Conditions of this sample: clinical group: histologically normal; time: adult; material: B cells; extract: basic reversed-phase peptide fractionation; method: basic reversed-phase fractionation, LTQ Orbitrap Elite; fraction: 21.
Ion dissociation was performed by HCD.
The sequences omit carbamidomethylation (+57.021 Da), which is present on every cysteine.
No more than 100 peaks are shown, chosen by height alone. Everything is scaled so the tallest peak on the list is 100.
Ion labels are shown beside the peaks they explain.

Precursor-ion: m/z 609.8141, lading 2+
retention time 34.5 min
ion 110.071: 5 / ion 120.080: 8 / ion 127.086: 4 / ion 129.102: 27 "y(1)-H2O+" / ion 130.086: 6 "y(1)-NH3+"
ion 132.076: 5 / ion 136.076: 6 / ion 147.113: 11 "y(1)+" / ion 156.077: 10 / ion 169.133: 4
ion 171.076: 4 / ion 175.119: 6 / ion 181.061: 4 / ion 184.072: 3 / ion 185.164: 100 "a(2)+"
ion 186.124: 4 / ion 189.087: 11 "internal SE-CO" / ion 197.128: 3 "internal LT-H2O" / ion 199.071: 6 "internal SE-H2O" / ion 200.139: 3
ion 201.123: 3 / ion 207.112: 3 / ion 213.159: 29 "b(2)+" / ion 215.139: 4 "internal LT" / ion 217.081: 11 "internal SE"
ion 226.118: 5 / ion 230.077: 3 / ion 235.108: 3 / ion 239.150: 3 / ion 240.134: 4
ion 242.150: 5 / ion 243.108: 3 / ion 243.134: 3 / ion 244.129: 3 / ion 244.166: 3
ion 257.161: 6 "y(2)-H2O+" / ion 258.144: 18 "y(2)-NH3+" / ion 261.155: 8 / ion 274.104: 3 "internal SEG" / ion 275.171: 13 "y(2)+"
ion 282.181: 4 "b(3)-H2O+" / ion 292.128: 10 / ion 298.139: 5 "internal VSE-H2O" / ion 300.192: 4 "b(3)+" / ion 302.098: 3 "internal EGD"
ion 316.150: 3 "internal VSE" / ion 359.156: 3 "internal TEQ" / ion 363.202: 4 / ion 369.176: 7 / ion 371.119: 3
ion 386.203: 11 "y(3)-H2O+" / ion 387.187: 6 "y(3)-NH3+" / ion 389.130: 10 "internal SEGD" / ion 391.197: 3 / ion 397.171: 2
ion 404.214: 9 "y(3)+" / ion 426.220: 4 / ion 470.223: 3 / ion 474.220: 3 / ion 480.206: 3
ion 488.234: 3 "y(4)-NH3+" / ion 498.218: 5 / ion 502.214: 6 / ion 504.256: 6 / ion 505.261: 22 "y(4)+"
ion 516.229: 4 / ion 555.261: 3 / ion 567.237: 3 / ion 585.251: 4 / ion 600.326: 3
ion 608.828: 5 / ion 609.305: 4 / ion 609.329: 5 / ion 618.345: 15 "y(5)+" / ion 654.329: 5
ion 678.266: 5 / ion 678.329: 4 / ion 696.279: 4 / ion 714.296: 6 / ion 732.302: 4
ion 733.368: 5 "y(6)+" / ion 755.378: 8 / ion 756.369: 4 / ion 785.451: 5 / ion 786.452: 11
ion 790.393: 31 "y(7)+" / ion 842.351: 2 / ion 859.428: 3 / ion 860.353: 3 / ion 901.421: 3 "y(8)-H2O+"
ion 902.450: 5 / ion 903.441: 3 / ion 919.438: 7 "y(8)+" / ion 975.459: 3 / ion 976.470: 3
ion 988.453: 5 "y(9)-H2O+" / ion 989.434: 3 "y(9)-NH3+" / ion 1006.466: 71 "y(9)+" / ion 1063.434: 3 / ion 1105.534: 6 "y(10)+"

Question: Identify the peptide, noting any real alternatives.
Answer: LVSEGDLTEQK
Posterior probability: 0.99